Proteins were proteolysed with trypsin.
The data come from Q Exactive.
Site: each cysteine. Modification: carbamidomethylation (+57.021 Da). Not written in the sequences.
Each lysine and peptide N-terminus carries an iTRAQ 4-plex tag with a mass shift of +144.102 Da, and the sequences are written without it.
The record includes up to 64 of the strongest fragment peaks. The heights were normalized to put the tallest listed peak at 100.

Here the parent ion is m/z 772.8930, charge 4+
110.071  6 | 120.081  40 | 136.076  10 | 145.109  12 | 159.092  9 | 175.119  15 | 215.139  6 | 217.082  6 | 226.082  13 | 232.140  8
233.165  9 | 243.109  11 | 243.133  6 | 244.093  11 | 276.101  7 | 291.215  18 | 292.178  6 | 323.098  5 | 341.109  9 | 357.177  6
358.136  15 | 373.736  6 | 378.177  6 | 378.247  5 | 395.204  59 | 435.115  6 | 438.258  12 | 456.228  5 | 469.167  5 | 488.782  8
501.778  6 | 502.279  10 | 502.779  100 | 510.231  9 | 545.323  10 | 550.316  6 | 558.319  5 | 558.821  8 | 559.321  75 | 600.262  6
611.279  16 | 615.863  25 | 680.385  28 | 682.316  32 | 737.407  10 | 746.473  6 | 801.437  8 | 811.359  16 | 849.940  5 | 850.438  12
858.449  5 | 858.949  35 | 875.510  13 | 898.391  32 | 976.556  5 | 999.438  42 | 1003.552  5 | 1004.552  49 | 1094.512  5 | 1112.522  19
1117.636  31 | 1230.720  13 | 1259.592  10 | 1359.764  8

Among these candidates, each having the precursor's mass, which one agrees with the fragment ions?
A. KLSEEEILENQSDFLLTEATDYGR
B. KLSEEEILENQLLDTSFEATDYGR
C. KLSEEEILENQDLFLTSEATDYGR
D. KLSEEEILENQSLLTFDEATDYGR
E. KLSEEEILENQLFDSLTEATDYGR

C - KLSEEEILENQDLFLTSEATDYGR.

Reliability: very strong, 99%
What each peak is:
120.081 → F immonium
136.076 → Y immonium
145.109 → whole tag
175.119 → y1
215.139 → internal LT
217.082 → internal SE
226.082 → internal EN-H2O
232.140 → y2
243.109 → internal NQ
243.133 → internal EI
244.093 → internal EN
357.177 → internal LEN
358.136 → internal NQD
373.736 → b4 2+
378.177 → y3-NH3
395.204 → y3
438.258 → b5 2+
502.779 → b6 2+
510.231 → y4
550.316 → b7-H2O 2+
559.321 → b7 2+
611.279 → y5
615.863 → b8 2+
680.385 → b9 2+
682.316 → y6
737.407 → b10 2+
746.473 → b4
801.437 → b11 2+
811.359 → y7
849.940 → b12-H2O 2+
850.438 → b12-NH3 2+
858.949 → b12 2+
875.510 → b5
898.391 → y8
976.556 → a6
999.438 → y9
1004.552 → b6
1094.512 → y10-H2O
1112.522 → y10
1117.636 → b7
1230.720 → b8
1259.592 → y11
1359.764 → b9